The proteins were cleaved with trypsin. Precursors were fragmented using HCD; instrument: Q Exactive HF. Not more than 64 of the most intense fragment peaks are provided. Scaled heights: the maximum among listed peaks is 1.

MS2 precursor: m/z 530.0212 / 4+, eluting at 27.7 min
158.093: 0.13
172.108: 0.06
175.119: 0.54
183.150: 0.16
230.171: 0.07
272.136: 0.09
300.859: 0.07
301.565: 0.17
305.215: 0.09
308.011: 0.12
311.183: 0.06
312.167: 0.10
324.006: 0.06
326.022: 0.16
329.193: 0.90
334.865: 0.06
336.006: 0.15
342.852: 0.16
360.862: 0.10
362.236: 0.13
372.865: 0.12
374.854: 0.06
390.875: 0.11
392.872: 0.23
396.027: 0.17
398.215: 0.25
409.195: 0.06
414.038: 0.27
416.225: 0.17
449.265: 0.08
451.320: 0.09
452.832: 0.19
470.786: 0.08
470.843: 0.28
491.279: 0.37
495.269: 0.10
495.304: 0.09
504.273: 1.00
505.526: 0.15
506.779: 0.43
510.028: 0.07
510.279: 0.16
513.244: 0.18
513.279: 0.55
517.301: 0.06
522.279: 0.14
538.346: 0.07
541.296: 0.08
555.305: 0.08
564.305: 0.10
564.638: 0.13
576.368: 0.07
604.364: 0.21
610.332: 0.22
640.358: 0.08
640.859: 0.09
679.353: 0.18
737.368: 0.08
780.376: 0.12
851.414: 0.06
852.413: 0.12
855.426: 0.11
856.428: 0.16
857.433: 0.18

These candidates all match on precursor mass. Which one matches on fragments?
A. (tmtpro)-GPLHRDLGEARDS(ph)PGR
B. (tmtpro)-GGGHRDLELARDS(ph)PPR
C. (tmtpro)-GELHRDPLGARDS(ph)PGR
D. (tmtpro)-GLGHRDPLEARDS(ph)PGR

The answer is C, (tmtpro)-GELHRDPLGARDS(ph)PGR.

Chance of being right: 99%
Peak annotations: 158.093 (y1-17), 175.119 (y1), 272.136 (internal RD), 305.215 (tag ion), 311.183 (y3-18), 312.167 (y3-17), 329.193 (y3), 362.236 (b1), 398.215 (y4-98), 409.195 (internal HRD), 449.265 (b5^2), 491.279 (b2), 495.304 (internal PLGAR), 504.273 (y10-98^2), 505.526 (precursor-98^4), 506.779 (b6^2), 513.244 (y5-98), 522.279 (internal LHRD), 541.296 (b12^3), 555.305 (b7^2), 576.368 (a3), 604.364 (b3), 610.332 (internal PLGARD), 640.358 (b9^2), 640.859 (b9^2 M+1)